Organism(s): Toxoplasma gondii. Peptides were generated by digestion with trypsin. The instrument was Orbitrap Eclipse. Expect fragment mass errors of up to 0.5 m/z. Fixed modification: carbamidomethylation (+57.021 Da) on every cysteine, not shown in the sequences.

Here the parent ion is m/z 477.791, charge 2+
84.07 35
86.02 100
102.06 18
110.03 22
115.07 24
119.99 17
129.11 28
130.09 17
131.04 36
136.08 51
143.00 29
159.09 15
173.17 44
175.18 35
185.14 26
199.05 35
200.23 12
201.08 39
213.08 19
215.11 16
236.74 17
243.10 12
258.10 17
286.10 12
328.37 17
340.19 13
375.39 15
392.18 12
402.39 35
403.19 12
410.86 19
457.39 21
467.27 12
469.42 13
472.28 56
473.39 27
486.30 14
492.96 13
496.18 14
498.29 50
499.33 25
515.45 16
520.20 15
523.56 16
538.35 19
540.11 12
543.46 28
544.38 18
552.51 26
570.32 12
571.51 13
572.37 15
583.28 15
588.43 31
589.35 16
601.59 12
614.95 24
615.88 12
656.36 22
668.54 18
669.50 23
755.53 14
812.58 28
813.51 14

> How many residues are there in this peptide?
It has 10 residues.

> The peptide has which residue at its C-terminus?
R = arginine.

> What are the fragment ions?
175.18 is y1, 498.29 is y4, 668.54 is y6, 755.53 is y7, 812.58 is y8, 143.00 is b2, 457.39 is b6, 340.19 is b5-H2O, 115.07 is a2, 86.02 is imm. L/I, 813.51 is y8 iso1

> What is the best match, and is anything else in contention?
1. AAGSAVPLLR: 0.95